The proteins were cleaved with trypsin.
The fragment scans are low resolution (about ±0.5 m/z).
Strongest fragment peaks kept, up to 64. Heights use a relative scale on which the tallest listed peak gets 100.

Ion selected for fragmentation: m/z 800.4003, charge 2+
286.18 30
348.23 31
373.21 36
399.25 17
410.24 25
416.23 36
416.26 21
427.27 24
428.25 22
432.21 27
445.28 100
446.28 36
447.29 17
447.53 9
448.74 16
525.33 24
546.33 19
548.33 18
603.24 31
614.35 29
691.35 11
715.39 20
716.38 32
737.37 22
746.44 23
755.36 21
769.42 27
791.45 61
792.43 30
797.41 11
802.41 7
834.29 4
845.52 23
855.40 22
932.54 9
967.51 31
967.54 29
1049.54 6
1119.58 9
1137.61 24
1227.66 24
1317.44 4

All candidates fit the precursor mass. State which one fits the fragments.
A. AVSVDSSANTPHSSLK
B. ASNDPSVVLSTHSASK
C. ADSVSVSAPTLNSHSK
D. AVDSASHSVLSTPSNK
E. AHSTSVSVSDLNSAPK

Answer: D (AVDSASHSVLSTPSNK).

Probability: 0.99
Identified fragments: y3 at 348.23 | y4 at 445.28 | y5 at 546.33 | y7 at 746.44 | y8 at 845.52 | y9 at 932.54 | y12 at 1227.66 | y12^2 at 614.35 | y14^2 at 715.39 | b3 at 286.18 | b4 at 373.21 | b8 at 755.36 | b10 at 967.51 | b8-H2O at 737.37 | b12-H2O at 1137.61 | a5 at 416.23 | y4-H2O or b5-NH3 at 427.27 | precursor-H2O^2 at 791.45 | y4+i at 446.28